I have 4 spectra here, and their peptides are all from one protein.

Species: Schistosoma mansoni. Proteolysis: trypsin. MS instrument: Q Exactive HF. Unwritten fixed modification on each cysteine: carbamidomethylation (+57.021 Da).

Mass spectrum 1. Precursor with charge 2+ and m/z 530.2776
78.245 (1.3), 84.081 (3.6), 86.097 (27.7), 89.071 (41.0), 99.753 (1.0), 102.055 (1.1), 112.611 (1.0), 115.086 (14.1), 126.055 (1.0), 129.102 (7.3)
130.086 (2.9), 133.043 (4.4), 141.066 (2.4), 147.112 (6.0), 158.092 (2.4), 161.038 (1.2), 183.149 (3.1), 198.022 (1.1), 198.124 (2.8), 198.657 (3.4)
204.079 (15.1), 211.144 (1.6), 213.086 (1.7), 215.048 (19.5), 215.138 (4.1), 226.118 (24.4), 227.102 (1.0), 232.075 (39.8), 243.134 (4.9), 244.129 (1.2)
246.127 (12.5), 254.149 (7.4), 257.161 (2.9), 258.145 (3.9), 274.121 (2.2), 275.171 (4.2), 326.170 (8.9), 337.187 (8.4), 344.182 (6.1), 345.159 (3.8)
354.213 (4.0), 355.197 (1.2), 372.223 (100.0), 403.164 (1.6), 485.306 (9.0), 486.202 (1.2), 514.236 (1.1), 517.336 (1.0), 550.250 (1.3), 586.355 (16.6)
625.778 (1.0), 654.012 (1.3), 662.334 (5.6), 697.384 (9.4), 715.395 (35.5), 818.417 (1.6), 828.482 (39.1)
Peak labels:
84.081: Imm-K-NH3
86.097: Imm-L/I
102.055: Imm-E
129.102: y1-H2O
130.086: y1-NH3
133.043: Imm-C(cam)
147.112: y1
183.149: LP-CO internal
198.124: PQ-CO internal
204.079: a2
211.144: LP internal
215.138: TL internal
226.118: PQ internal
232.075: b2
243.134: IE internal
246.127: CI-CO internal
257.161: y2-H2O
258.145: y2-NH3
274.121: CI internal
275.171: y2
326.170: IET-H2O internal
344.182: IET internal
345.159: b3
354.213: y3-H2O
355.197: y3-NH3
372.223: y3
403.164: CIE internal
485.306: y4
586.355: y5
697.384: y6-H2O
715.395: y6
828.482: y7
Rank 1: ACIETLPQK
Probability: 99%

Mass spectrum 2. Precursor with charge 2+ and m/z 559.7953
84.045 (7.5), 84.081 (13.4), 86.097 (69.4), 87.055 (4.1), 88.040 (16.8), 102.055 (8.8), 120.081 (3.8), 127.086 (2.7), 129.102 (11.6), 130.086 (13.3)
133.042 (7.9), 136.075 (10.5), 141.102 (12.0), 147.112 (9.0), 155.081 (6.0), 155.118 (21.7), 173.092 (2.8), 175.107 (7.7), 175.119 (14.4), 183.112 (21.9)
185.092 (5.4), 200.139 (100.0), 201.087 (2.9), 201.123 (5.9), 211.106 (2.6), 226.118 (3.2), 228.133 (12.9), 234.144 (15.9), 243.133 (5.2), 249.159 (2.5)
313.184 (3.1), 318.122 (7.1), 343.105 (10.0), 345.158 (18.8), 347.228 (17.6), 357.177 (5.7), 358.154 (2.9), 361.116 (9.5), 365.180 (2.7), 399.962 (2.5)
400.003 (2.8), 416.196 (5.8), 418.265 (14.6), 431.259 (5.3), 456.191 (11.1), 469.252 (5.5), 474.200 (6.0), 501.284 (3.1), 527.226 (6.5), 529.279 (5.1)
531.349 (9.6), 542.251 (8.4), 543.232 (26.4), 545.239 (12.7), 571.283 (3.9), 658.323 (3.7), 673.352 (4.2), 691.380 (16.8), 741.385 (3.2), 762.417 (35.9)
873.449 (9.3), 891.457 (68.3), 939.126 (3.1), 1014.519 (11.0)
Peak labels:
84.045: Imm-E-H2O
84.081: Imm-K-NH3
86.097: Imm-L/I
87.055: a1
102.055: Imm-E
129.102: y1-H2O
130.086: y1-NH3
133.042: Imm-C(cam)
147.112: y1
173.092: EA-CO internal
183.112: LS-H2O internal
200.139: a2
201.087: EA internal
201.123: LS internal
211.106: b2-NH3
228.133: b2
234.144: y2
243.133: IE internal
343.105: EAC-H2O internal
345.158: ACL internal
347.228: y3
357.177: b3
361.116: EAC internal
416.196: ACLA internal
418.265: y4
474.200: IEAC internal
531.349: y5
691.380: y6
762.417: y7
873.449: y8-H2O
891.457: y8
Rank 1: NIEACLALSK
Probability: 99%

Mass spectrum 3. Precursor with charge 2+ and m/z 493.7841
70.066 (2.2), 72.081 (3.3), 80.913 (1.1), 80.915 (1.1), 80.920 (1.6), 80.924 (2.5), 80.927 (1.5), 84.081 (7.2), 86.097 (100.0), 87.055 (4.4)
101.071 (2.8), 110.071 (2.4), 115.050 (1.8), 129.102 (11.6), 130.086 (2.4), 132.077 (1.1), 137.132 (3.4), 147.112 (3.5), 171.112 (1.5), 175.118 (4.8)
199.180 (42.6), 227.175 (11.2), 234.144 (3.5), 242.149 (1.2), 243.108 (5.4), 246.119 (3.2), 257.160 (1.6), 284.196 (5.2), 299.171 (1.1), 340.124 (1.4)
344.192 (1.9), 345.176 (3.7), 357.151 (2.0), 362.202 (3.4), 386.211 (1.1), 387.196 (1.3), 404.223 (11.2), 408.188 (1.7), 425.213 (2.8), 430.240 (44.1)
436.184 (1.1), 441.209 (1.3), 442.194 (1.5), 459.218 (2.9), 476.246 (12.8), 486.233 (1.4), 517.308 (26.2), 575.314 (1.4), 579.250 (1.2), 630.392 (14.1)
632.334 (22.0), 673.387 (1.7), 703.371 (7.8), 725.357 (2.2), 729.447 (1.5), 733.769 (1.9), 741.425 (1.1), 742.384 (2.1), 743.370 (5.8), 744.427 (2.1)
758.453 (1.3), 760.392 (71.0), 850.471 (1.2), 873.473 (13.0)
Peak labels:
72.081: Imm-V
84.081: Imm-K-NH3
86.097: Imm-L/I
87.055: Imm-N
101.071: Imm-Q
129.102: y1-H2O
130.086: y1-NH3
147.112: y1
171.112: LG internal
199.180: a2
227.175: b2
234.144: y2
242.149: LGA internal
243.108: NQ internal
284.196: b3
299.171: LGAG internal
344.192: y3-H2O
345.176: y3-NH3
362.202: y3
459.218: y4-NH3
476.246: y4
575.314: y5
632.334: y6
703.371: y7
742.384: y8-H2O
743.370: y8-NH3
760.392: y8
873.473: y9
Rank 1: ILGAGVNQSK
Probability: 99%
Probable co-eluting peptide: GGNQIIGTAR (2+), giving b2 115.050, y1 175.118, b4 357.151, y4 404.223, y5 517.308, y6 630.392, y7 758.453

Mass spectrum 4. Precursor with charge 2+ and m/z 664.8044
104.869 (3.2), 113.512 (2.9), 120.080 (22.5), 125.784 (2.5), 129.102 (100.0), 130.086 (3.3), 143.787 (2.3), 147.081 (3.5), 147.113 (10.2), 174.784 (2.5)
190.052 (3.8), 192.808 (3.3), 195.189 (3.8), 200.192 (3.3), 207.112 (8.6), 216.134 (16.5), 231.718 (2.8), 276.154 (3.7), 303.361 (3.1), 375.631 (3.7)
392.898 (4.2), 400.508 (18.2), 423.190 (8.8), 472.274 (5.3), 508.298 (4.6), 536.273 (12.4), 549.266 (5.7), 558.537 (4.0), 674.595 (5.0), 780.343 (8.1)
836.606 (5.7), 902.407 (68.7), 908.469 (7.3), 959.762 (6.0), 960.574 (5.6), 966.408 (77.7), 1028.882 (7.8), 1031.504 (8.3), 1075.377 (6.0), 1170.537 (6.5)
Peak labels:
120.080: Imm-F
129.102: y1-H2O
130.086: y1-NH3
147.113: y1
207.112: a2
276.154: y2
423.190: y3
472.274: y4-CH4SO
536.273: y4
549.266: b5
780.343: y6
902.407: y8-CH4SO
966.408: y8
Rank 1: FSKGEEDLM(+15.99)EK
Probability: 99%

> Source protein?
T-complex protein 1 subunit theta (G4VPS5).

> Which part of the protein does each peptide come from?
NIEACLALSK (32-41), ACIETLPQK (186-194), ILGAGVNQSK (207-216), FSKGEEDLMEK (268-278).

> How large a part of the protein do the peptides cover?
40 of 545 residues, which is 7%.